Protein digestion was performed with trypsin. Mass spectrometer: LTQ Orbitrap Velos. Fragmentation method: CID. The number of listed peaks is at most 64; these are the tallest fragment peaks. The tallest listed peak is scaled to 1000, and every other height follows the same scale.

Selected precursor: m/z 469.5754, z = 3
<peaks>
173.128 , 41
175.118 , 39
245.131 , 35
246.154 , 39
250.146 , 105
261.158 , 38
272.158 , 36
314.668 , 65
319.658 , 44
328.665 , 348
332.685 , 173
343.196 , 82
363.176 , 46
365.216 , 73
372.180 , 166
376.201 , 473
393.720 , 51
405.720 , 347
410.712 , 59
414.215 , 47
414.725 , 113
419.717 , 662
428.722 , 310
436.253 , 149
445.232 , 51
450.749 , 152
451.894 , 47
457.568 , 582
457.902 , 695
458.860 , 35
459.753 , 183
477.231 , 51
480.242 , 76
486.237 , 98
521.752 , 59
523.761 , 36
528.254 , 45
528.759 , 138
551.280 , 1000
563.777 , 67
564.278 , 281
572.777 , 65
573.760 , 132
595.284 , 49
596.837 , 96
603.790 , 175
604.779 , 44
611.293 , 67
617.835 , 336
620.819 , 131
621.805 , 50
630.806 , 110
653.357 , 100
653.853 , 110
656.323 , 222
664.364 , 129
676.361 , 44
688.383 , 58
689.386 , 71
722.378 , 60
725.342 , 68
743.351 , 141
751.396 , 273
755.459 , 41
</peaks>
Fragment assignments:
365.216 → y3
436.253 → y4
551.280 → y5
664.364 → y6
332.685 → y6++
751.396 → y7
376.201 → y7++
343.196 → b3
656.323 → b6
328.665 → b6++
743.351 → b7
372.180 → b7++
428.722 → b8++
486.237 → b9++
521.752 → b10++
595.284 → b11++
630.806 → b12++
480.242 → y9-H2O++
523.761 → y10-H2O++
319.658 → b6-H2O++
725.342 → b7-H2O
363.176 → b7-H2O++
419.717 → b8-H2O++
477.231 → b9-H2O++
621.805 → b12-H2O++
Likeliest peptide: KVDSPESIDAFAK (99%)
Modifications: none
Elemental formula: C62H99N15O22
Precursor error: -3.2 ppm
Explained intensity: 50%
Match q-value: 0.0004
Measured neutral mass: 1405.704 Da